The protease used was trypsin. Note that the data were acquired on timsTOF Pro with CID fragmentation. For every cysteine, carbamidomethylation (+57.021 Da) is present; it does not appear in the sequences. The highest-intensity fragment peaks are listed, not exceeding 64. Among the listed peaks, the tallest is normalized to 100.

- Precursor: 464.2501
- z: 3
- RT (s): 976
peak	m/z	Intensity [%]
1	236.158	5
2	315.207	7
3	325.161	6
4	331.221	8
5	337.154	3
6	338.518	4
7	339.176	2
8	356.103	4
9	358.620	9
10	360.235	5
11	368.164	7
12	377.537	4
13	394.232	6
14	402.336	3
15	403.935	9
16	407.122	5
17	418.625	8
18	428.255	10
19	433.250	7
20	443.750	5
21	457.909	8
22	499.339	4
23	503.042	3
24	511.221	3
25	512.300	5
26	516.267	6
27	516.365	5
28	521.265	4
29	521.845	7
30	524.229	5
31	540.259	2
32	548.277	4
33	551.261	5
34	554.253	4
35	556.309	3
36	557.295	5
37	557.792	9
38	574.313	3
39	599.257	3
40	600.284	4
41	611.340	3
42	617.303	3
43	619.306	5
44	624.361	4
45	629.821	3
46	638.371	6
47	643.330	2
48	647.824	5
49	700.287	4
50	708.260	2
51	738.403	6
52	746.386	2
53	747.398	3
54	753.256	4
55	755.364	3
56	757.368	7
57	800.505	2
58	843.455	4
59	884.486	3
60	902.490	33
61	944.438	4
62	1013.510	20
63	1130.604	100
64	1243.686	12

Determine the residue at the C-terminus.
R, that is, arginine.

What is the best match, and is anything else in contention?
FIVEKAEQDRR [firm]

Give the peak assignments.
331.22 → y2
360.24 → b3
377.54 → y9^3
428.26 → internal VEKA
516.27 → y8^2
556.31 → y4-H2O
557.30 → y9-NH3^2
574.31 → y4
757.37 → y6-NH3
884.49 → y7-H2O
902.49 → y7
1013.51 → y8-H2O
1130.60 → y9
1243.69 → y10